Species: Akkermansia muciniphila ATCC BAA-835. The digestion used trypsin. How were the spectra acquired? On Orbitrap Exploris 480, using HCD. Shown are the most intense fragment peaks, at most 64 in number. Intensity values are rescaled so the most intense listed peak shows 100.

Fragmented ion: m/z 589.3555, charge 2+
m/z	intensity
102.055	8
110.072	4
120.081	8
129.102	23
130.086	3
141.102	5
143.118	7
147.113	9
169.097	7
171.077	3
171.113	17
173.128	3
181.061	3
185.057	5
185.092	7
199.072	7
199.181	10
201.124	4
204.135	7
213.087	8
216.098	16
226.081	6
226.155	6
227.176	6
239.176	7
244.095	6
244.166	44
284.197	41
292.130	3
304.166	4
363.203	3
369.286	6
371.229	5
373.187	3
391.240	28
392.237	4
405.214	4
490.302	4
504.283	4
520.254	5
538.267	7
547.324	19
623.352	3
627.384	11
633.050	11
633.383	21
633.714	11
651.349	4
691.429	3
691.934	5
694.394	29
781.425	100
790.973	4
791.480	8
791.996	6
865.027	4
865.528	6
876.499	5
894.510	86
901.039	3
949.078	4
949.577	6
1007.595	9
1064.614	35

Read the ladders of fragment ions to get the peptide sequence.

A neutral mass of 1176.696 Da follows from the precursor at m/z 589.3555 with charge 2+.

y series, read from the C-terminus, starting from water plus a proton (19.018):
y1 147.113: +128.095 = K
y2 244.166: +97.053 = P
y4 490.302: +246.136 = a gap that may be F + V (this step gives no order)
y5 547.324: +57.022 = G
y6 694.394: +147.070 = F
y7 781.425: +87.031 = S
y8 894.510: +113.085 = L/I
y9 1007.595: +113.085 = L/I
y10 1064.614: +57.019 = G
End of the y ladder to MH+: 113.09 = L/I

b ladder, read from the N-terminal end, beginning with a proton (1.007):
b2 171.113: +170.106 = a gap that may be A + V, or G + L/I (this step gives no order)
b3 284.197: +113.084 = L/I

The steps fix LGLLSFG(246.136 Da)PK, where a mass stands for residues that they leave open. I and L are not distinguished.

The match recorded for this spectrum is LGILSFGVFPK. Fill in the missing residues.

VF weighs 246.137, for the gap of 246.136.
The peptide's calculated mass is 1176.691 Da.

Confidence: 0.99
Peaks accounted for: 120.081 -> immonium F; 129.102 -> y1-H2O+; 130.086 -> y1-NH3+; 143.118 -> a2+; 147.113 -> y1+; 171.113 -> b2+; 173.128 -> internal LS-CO; 199.181 -> internal IL-CO; 201.124 -> internal LS; 226.155 -> y2-H2O+; 227.176 -> internal IL; 244.166 -> y2+; 284.197 -> b3+; 292.130 -> internal SFG; 304.166 -> internal FGV; 371.229 -> internal GILS; 405.214 -> internal LSFG; 490.302 -> y4+; 547.324 -> y5+; 694.394 -> y6+; 781.425 -> y7+; 876.499 -> y8-H2O+; 894.510 -> y8+; 1007.595 -> y9+; 1064.614 -> y10+